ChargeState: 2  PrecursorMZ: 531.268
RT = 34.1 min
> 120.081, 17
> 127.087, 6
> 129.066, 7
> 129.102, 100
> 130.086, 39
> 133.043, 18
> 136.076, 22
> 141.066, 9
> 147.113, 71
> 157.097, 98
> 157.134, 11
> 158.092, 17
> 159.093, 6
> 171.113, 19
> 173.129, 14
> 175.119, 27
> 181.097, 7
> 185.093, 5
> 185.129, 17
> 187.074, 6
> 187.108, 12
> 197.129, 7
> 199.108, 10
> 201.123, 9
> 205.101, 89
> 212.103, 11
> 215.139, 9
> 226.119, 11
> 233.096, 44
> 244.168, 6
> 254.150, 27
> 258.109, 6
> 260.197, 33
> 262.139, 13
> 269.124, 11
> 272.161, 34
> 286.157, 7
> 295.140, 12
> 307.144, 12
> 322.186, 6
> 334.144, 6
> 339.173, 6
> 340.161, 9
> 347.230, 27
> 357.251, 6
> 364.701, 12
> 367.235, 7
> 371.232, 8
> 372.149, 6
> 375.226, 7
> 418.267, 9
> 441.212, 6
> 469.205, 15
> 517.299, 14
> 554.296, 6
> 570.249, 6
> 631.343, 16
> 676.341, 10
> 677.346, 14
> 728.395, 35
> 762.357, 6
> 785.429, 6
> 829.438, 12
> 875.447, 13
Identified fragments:
147.113: y1 +K
260.197: y2 +L
517.299: y5 +GAE
631.343: y6 +N
728.395: y7 +P
364.701: y7²⁺
829.438: y8 +T
233.096: b2 +TM
334.144: b3 +T
129.102: y1-H2O
130.086: y1-NH3
371.232: y3-H2O
205.101: a2
258.109: int(GAE)
269.124: int(PNG)
340.161: int(PNGA)
372.149: int(NGAE)
469.205: int(PNGAE)
First choice: TMTPNGAELK, probability 99%
Theoretical neutral mass: 1060.5223 Da | Bonds covered: 6 of 9 | Organism: Treponema denticola | Measured neutral mass: 1060.521 Da

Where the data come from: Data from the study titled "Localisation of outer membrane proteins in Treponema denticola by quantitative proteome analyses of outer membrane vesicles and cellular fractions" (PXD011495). Organism: Treponema denticola ATCC 35405. The sample: strain: ATCC 35405. The protease here was trypsin. Fragmentation: HCD; instrument: Q Exactive.